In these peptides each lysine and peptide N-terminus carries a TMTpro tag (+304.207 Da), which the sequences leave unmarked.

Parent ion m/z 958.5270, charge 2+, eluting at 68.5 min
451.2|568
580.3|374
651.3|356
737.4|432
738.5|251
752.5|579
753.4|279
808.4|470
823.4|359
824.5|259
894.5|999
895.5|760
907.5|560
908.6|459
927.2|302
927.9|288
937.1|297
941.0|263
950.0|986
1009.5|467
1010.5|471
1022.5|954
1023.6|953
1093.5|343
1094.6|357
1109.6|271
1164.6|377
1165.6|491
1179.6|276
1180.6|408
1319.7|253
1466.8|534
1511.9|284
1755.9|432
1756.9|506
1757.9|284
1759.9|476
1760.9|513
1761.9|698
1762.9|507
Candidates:
1) TTTEAVDAATAEK 0.99
Modified residues: only the fixed ones; Formula: C69[13C]14H140N16[15N]4O30; Explained intensity: 41%; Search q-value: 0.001; Species: Streptococcus sp.; Residues whose order the peaks leave open: T1-E4, A11-E12
Fragment matches:
451.2|568 y1
580.3|374 y2 or a3
651.3|356 y3
737.4|432 b4
738.5|251 b4 isotope
752.5|579 y4
753.4|279 y4 isotope
808.4|470 b5
823.4|359 y5
824.5|259 unassigned
894.5|999 y6
895.5|760 unassigned
907.5|560 b6
908.6|459 unassigned
927.2|302 unassigned
927.9|288 unassigned
937.1|297 unassigned
941.0|263 unassigned
950.0|986 unassigned
1009.5|467 y7
1010.5|471 unassigned
1022.5|954 b7
1023.6|953 unassigned
1093.5|343 b8
1094.6|357 unassigned
1109.6|271 unassigned
1164.6|377 b9
1165.6|491 unassigned
1179.6|276 y9
1180.6|408 unassigned
1319.7|253 unassigned
1466.8|534 unassigned
1511.9|284 unassigned
1755.9|432 unassigned
1756.9|506 unassigned
1757.9|284 unassigned
1759.9|476 unassigned
1760.9|513 unassigned
1761.9|698 unassigned
1762.9|507 unassigned

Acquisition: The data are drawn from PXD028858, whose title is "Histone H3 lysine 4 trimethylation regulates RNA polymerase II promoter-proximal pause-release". Taxon: Mus musculus. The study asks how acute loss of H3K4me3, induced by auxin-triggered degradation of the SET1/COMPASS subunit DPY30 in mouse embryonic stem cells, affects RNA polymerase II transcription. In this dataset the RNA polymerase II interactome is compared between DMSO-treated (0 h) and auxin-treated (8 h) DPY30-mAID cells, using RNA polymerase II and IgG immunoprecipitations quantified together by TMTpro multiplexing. Experimental condition: strain: E14 embryonic stem cells, DPY30-mAID; material: cells; extract: immunoprecipitate; mixed conditions: vehicle (DMSO) 0 h and auxin 8 h; anti-RNA polymerase II and IgG control pull-downs. Proteins were digested with trypsin. Tandem mass spectra were obtained on Orbitrap Fusion Lumos by means of CID fragmentation. Expect fragment mass errors of up to 0.5 m/z.